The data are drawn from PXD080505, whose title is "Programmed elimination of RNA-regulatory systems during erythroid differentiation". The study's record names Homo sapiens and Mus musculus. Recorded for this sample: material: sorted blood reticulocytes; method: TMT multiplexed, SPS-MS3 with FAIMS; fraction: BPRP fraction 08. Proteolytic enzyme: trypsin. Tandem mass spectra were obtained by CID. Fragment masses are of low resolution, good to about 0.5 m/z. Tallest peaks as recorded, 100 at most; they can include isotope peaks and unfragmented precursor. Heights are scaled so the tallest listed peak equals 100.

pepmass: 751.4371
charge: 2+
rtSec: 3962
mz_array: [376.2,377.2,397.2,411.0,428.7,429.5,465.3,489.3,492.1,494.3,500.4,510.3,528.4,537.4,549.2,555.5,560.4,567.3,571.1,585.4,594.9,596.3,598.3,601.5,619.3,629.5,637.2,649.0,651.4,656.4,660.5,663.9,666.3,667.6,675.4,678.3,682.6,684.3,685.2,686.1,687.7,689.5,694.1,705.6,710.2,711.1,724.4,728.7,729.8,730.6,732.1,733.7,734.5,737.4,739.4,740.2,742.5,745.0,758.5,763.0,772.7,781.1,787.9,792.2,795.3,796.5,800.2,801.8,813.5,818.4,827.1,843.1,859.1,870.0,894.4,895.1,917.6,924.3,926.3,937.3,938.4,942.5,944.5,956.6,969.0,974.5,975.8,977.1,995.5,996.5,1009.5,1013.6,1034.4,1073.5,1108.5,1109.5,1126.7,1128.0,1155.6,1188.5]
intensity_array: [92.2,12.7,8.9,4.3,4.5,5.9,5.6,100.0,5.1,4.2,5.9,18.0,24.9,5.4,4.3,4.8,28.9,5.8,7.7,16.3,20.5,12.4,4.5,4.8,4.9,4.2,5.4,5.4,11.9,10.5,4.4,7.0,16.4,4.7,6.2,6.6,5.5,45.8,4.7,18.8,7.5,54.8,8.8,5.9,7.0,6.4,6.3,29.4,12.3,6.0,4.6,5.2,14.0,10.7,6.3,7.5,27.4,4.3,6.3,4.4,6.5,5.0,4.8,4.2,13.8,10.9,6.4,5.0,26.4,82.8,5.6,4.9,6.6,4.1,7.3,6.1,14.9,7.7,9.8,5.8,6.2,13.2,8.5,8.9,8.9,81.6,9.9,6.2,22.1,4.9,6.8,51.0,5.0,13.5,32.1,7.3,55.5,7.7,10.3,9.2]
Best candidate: SILDVGVEEAIK[TMT6plex]
Posterior probability: 0.99
Also possible: -
Mods: a TMT 6/10/11-plex tag on K12
Monoisotopic mass: 1500.8602 Da
Precursor mass error: -0.4 ppm
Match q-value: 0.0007
Precursor neutral mass: 1500.860 Da
Fragment annotation: 376.2 [y1], 377.2 [y1 isotope], 489.3 [y2], 500.4 [a5], 510.3 [b5-18], 528.4 [b5], 560.4 [y3], 567.3 [b6-18], 585.4 [b6], 594.9 [y9^2], 651.4 [y10^2], 666.3 [b7-18], 684.3 [b7], 685.2 [b7 isotope], 689.5 [y4], 742.5 [prec-18^2], 795.3 [b8-18], 813.5 [b8], 818.4 [y5], 917.6 [y6], 942.5 [b9], 956.6 [y7-18], 974.5 [y7], 995.5 [b10-18], 996.5 [b10-18 isotope], 1013.6 [b10], 1073.5 [y8], 1108.5 [b11-18], 1109.5 [b11-18 isotope], 1126.7 [b11], 1188.5 [y9]